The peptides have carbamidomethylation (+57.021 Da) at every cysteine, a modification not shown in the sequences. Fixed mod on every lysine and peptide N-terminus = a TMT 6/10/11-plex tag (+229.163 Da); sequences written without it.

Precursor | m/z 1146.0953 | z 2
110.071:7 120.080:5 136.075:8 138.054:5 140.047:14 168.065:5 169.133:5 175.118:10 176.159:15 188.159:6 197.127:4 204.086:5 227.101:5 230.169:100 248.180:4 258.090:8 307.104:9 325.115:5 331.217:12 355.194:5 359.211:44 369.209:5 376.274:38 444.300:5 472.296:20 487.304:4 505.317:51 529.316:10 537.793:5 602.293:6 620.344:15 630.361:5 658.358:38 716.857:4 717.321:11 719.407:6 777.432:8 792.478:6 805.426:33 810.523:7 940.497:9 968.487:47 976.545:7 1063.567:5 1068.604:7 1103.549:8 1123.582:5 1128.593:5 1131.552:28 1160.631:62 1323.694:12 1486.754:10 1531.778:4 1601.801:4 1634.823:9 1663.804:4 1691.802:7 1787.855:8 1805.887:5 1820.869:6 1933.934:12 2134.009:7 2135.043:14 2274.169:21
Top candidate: EIGEFYYPSGISVDEK, 0.99
Modified residues: only the fixed ones
Share of listed intensity explained: 67%
Bonds covered: 12 of 15
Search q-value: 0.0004
Precursor neutral mass: 2290.176 Da
Explained peaks:
376.27  y1+
505.32  y2+
620.34  y3+
719.41  y4+
976.55  y7+
1160.63  y9+
1323.69  y10+
1486.75  y11+
359.21  b1+
472.30  b2+
529.32  b3+
658.36  b4+
805.43  b5+
968.49  b6+
1131.55  b7+
487.30  y2-H2O+
331.22  a1+
444.30  a2+
630.36  a4+
777.43  a5+
940.50  a6+
355.19  int. PSGI
120.08  immonium F
136.08  immonium Y
230.17  tag ion

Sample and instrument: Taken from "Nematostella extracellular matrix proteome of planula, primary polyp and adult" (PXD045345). This one is from Nematostella vectensis. The proteins had been digested by trypsin. Spectra from Q Exactive.